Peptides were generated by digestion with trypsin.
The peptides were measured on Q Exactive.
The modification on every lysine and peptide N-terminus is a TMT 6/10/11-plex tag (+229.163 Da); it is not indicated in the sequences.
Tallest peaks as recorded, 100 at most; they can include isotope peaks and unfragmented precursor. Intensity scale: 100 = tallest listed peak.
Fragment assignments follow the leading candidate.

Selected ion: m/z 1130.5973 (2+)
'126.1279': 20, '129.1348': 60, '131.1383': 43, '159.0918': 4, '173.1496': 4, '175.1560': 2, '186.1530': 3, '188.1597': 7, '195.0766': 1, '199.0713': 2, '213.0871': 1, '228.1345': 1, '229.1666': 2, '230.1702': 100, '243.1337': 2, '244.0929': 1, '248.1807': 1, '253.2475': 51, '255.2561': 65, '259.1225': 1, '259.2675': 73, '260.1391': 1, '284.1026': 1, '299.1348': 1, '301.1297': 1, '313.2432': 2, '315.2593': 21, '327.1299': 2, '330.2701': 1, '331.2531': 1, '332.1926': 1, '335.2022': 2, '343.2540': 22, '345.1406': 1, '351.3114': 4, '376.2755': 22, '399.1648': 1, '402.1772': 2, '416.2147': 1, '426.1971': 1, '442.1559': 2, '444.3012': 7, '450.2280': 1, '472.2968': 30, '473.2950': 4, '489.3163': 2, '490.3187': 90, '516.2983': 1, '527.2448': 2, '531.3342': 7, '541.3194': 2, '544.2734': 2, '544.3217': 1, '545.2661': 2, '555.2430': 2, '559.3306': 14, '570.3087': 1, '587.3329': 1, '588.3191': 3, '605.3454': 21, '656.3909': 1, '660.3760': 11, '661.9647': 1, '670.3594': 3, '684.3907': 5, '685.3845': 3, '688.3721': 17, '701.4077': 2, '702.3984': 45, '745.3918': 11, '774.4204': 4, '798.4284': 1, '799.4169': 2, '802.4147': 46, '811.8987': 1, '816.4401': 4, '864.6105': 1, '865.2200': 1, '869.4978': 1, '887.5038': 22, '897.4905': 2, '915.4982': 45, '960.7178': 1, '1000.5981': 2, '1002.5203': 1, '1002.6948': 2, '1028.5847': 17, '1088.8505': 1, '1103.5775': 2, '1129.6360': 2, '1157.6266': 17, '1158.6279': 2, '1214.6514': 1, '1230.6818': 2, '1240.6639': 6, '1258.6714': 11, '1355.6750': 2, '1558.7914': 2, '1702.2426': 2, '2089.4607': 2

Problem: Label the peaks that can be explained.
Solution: 376.2755 (y1 +K); 490.3187 (y2 +N); 605.3454 (y3 +N[Deamidated]); 702.3984 (y4 +P); 816.4401 (y5 +N); 1002.5203 (y6 +W); 1103.5775 (y7 +T); 343.2540 (b1 +I); 472.2968 (b2 +E); 559.3306 (b3 +S); 688.3721 (b4 +E); 745.3918 (b5 +G); 802.4147 (b6 +G); 915.4982 (b7 +L); 1028.5847 (b8 +I); 1157.6266 (b9 +E); 1258.6714 (b10 +T); 1558.7914 (b12 +WN); 587.3329 (y3-H2O); 588.3191 (y3-NH3); 684.3907 (y4-H2O); 799.4169 (y5-NH3); 541.3194 (b3-H2O); 670.3594 (b4-H2O); 897.4905 (b7-H2O); 1240.6639 (b10-H2O); 315.2593 (a1); 444.3012 (a2); 531.3342 (a3); 660.3760 (a4); 774.4204 (a6); 887.5038 (a7); 1129.6360 (a9); 1230.6818 (a10); 213.0871 (internal PN[Deamidated]); 228.1345 (internal GGL); 243.1337 (internal IE); 244.0929 (internal EGG); 301.1297 (internal WN); 327.1299 (internal NPN[Deamidated]); 402.1772 (internal TWN); 159.0918 (immonium W); 230.1702 (intact tag); 126.1279 (tag reporter); 129.1348 (tag reporter); 131.1383 (tag reporter); 1158.6279 (b9 iso1)

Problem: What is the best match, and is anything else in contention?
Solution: IESEGGLIETWNPN[Deamidated]NK (secure, 99%)

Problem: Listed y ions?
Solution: y1, y2, y3, y4, y5, y6 and y7.